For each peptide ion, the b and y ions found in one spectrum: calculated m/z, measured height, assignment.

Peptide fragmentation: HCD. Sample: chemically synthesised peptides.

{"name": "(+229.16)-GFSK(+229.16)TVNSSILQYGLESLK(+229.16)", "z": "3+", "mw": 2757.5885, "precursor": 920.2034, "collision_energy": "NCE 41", "mz_values": [287.1917, 376.2757, 434.2601, 439.7787, 489.3598, 490.3025, 521.2921, 539.8367, 576.3918, 596.8582, 640.3741, 683.8902, 705.4344, 740.4346, 796.9742, 818.5185, 861.0035, 875.5400, 971.0460, 979.5977, 1038.6033, 1078.6661, 1166.6619, 1192.7090, 1279.7460, 1366.7731, 1392.8300, 1479.8621, 1592.9412], "intensity_values": [70, 640, 60, 60, 210, 190, 50, 150, 400, 360, 390, 1000, 250, 370, 220, 100, 140, 320, 40, 50, 250, 40, 60, 70, 100, 80, 20, 40, 20], "label": ["b1", "y1", "b2", "b4 2+", "y2", "b5 2+", "b3", "b6 2+", "y3", "b7 2+", "b8 2+", "b9 2+", "y4", "y11 2+", "b11 2+", "y5", "b12 2+", "y6", "b14 2+", "b5", "y7", "b6", "y8", "b7", "y9", "b9", "y10", "y11", "b11"]}

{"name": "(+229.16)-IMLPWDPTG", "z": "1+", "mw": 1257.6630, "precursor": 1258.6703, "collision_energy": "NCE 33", "mz_values": [274.1397, 343.2543, 389.1667, 474.2948, 587.3788, 672.2988, 684.4316, 870.5109, 985.5378], "intensity_values": [120, 380, 60, 1000, 920, 110, 40, 50, 200], "label": ["y3", "b1", "y4", "b2", "b3", "y6", "b4", "b5", "b6"]}

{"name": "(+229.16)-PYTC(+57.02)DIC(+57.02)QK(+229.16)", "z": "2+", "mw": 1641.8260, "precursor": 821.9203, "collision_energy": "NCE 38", "mz_values": [327.2230, 376.2757, 490.2863, 504.3343, 591.3340, 664.3650, 751.3646, 777.4490, 866.3916, 892.4760, 979.4756, 1052.5066, 1139.5062, 1153.5543, 1267.5648, 1316.6177], "intensity_values": [62, 562, 344, 344, 219, 438, 62, 438, 1000, 156, 219, 219, 125, 156, 94, 62], "label": ["b1", "y1", "b2", "y2", "b3", "y3", "b4", "y4", "b5", "y5", "b6", "y6", "b7", "y7", "b8", "y8"]}

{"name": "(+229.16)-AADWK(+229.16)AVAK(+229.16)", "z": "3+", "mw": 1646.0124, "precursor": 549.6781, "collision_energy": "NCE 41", "mz_values": [301.2073, 372.2444, 376.2757, 447.3128, 487.2714, 487.8418, 515.8079, 546.3813, 551.3265, 580.8814, 600.8607, 617.4184, 636.3793, 638.3949, 673.3507, 673.9135, 1101.6458], "intensity_values": [200, 170, 360, 440, 1000, 80, 180, 250, 240, 730, 170, 480, 90, 90, 90, 130, 60], "label": ["b1", "b2", "y1", "y2", "b3", "y5 2+", "b5 2+", "y3", "b6 2+", "y6 2+", "b7 2+", "y4", "b8 2+", "y7 2+", "b4", "y8 2+", "b6"]}

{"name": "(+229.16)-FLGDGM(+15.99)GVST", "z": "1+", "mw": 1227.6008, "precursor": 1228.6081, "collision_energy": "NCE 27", "mz_values": [377.2386, 490.3227, 547.3442, 662.3711, 719.3926, 739.2927, 852.3768, 866.4280, 923.4494, 1022.5178, 1109.5498], "intensity_values": [140, 250, 80, 1000, 110, 10, 70, 150, 130, 490, 260], "label": ["b1", "b2", "b3", "b4", "b5", "y8", "y9", "b6", "b7", "b8", "b9"]}

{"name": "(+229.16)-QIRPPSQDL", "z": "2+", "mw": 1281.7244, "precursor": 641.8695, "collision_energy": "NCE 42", "mz_values": [132.1019, 247.1288, 358.2288, 362.7370, 375.1874, 411.2634, 454.7794, 471.3128, 518.8087, 559.2722, 576.3221, 627.4139, 656.3250, 812.4261, 908.5515, 925.5101], "intensity_values": [128, 93, 1000, 58, 35, 35, 58, 419, 140, 151, 419, 93, 860, 116, 23, 140], "label": ["y1", "y2", "b1", "b4 2+", "y3", "b5 2+", "b6 2+", "b2", "b7 2+", "y5", "b8 2+", "b3", "y6", "y7", "b6", "y8"]}

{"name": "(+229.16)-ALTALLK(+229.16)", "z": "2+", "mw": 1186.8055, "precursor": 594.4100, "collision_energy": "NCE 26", "mz_values": [301.2073, 376.2757, 414.2914, 489.3598, 515.3391, 586.3762, 602.4438, 673.4810, 699.4603, 774.5287, 812.5443, 887.6127], "intensity_values": [690, 930, 850, 680, 320, 320, 340, 610, 730, 1000, 800, 780], "label": ["b1", "y1", "b2", "y2", "b3", "b4", "y3", "y4", "b5", "y5", "b6", "y6"]}

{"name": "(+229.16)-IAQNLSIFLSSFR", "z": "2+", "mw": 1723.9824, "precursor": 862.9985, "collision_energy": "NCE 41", "mz_values": [175.1190, 322.1874, 343.2543, 409.2194, 414.2914, 496.2514, 542.3500, 609.3355, 656.3929, 756.4039, 769.4769, 856.5090, 869.4880, 956.5200, 969.5930, 1069.6040, 1116.6615, 1183.6470, 1229.7455, 1311.7056, 1382.7427], "intensity_values": [570, 130, 1000, 100, 520, 240, 400, 180, 620, 150, 270, 560, 120, 220, 230, 140, 140, 180, 40, 140, 430], "label": ["y1", "y2", "b1", "y3", "b2", "y4", "b3", "y5", "b4", "y6", "b5", "b6", "y7", "y8", "b7", "y9", "b8", "y10", "b9", "y11", "y12"]}